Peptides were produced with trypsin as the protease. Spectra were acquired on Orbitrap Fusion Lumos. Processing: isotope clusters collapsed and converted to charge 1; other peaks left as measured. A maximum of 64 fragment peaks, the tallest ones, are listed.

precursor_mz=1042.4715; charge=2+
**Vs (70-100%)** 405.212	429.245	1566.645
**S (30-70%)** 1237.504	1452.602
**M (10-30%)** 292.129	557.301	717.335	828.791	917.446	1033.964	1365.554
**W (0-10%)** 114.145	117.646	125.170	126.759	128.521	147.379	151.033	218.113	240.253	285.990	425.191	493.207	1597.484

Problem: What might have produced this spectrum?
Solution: QYLINSQC(+57.02)C(+57.02)SLC(+57.02)QPGQK
Assignment confidence: 0.99
Runners-up: -

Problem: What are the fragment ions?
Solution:
- b2, 292.129
- b3, 405.212
- y4, 429.245
- y5, 557.301
- y6, 717.335
- y8, 917.446
- prec-17^2, 1033.964
- y10, 1237.504
- y11, 1365.554
- y12, 1452.602
- y13, 1566.645

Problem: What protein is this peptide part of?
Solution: Tumor necrosis factor receptor superfamily member 5 (CD40, P25942), residues 30 to 46.

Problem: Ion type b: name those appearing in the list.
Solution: b2 and b3.